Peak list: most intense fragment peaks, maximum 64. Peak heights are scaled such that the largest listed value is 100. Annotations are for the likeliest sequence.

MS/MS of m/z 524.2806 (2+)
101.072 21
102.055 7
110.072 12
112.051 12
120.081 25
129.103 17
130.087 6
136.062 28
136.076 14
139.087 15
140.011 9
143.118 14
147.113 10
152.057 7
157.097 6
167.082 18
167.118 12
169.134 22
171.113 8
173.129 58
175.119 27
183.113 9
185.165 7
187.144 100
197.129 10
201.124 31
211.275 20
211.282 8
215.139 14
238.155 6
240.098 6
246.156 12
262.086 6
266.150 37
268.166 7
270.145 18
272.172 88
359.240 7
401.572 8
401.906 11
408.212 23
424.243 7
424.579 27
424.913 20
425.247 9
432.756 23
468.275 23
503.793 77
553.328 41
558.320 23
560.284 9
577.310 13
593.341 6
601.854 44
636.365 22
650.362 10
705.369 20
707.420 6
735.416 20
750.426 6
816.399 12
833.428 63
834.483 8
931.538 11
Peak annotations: imm(Q) (101.07), y1 (175.12), a2 (187.14), b2-H2O (197.13), b2 (215.14), y2 (246.16), y3 (359.24), y4-NH3 (560.28), y4 (577.31), y5 (705.37), y6-NH3 (816.40), y6 (833.43)
Call: TIQQW[Dioxidation]LAR 90%
PTMs: dioxidation on W5; Share of listed intensity explained: 24%; Source protein: BMP/retinoic acid-inducible neural-specific protein 1 (Brinp1, Q920P3); Protein positions: 383-390; Organism: Mus musculus

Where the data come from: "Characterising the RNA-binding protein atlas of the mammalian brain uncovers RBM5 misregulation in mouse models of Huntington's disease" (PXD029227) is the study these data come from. Taxon: Mus musculus. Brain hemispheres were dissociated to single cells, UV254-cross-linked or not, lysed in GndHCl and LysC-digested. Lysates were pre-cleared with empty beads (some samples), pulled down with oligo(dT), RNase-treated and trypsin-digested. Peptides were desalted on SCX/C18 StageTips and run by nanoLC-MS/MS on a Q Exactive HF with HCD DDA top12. Experimental condition: material: brain hemisphere dissociated cells; genotype: wild type (R6/2 littermate); treatment: UV cross-linked (254 nm); extract: oligo(dT) pull-down of RNA-bound peptides; method: Q Exactive HF, C18 nanoLC, DDA. Digestion: trypsin. Fragmentation type: HCD.